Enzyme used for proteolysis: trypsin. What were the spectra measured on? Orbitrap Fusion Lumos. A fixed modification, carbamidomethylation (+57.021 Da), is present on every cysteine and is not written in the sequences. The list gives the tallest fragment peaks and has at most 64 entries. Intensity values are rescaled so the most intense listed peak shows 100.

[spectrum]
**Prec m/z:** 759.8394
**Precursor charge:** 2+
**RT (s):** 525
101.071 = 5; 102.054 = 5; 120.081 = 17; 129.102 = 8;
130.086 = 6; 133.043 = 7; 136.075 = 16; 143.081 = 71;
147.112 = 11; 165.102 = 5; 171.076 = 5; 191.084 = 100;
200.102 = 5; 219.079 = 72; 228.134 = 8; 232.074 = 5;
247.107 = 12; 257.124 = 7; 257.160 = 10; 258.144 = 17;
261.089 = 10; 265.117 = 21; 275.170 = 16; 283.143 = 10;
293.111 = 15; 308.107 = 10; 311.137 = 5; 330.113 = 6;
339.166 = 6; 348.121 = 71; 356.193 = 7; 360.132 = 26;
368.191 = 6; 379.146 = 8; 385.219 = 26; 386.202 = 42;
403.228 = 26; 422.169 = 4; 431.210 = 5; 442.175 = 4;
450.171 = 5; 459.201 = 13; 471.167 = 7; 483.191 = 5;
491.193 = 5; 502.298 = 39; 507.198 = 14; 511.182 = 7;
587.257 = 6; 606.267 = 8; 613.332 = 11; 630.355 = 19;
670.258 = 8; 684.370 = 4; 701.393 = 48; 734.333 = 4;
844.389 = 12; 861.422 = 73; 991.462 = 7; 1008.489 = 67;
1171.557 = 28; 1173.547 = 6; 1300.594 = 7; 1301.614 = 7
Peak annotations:
- 147.112: y1
- 275.170: y2
- 403.228: y3
- 502.298: y4
- 630.355: y5
- 701.393: y6
- 861.422: y7
- 1008.489: y8
- 1171.557: y9
- 1300.594: y10
- 219.079: b2
- 348.121: b3
- 511.182: b4
- 129.102: y1-H2O
- 130.086: y1-NH3
- 257.160: y2-H2O
- 258.144: y2-NH3
- 385.219: y3-H2O
- 386.202: y3-NH3
- 613.332: y5-NH3
- 684.370: y6-NH3
- 844.389: y7-NH3
- 991.462: y8-NH3
- 330.113: b3-H2O
- 191.084: a2
- 483.191: a4
- 200.102: int. AQ
- 228.134: int. QV
- 232.074: int. CA
- 257.124: int. QQ
- 261.089: int. ME
- 265.117: int. EY-CO
- 283.143: int. YF-CO
- 293.111: int. EY
- 308.107: int. FC
- 311.137: int. YF
- 356.193: int. QVQ
- 360.132: int. CAQ
- 459.201: int. CAQV
- 471.167: int. YFC
- 507.198: int. FCAQ
- 101.071: Q immonium
- 102.054: E immonium
- 120.081: F immonium
- 133.043: C(cam) immonium
- 136.075: Y immonium
Peptide: SMEYFCAQVQQK (prob. 0.99)
PTMs: only the fixed ones | Precursor mass error: -0.0 ppm | Intensity explained: 85% | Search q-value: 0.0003 | Precursor neutral mass: 1517.664 Da | Order not shown by the fragments: S1-M2